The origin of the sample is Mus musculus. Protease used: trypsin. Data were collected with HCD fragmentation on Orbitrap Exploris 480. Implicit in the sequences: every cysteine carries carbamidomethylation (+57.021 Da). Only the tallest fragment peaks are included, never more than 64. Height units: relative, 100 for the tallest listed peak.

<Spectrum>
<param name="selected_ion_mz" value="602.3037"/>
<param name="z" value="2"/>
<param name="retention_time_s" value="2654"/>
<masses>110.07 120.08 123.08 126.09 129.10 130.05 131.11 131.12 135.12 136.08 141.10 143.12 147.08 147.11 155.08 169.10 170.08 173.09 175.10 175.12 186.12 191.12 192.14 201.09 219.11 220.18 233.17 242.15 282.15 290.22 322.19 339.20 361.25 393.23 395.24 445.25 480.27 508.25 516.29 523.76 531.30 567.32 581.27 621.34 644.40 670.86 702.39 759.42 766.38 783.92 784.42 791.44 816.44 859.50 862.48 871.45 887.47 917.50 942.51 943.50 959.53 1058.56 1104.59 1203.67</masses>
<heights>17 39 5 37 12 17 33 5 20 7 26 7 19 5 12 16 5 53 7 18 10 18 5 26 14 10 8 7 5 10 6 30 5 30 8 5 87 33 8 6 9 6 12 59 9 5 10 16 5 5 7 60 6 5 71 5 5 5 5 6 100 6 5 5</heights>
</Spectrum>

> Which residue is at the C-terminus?
R, that is, arginine.

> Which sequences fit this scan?
#1 AEPAK(mal)IDAFR, probability 99%

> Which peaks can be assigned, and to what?
120.08,imm(F)
173.09,a2
175.12,y1
201.09,b2
322.19,y2
393.23,y3
508.25,y4
621.34,y5

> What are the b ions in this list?
b2.

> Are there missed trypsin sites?
Zero missed sites.

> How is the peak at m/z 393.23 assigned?
m/z 393.23 corresponds to y3, i.e. the last 3 residues (AFR), charge 1+.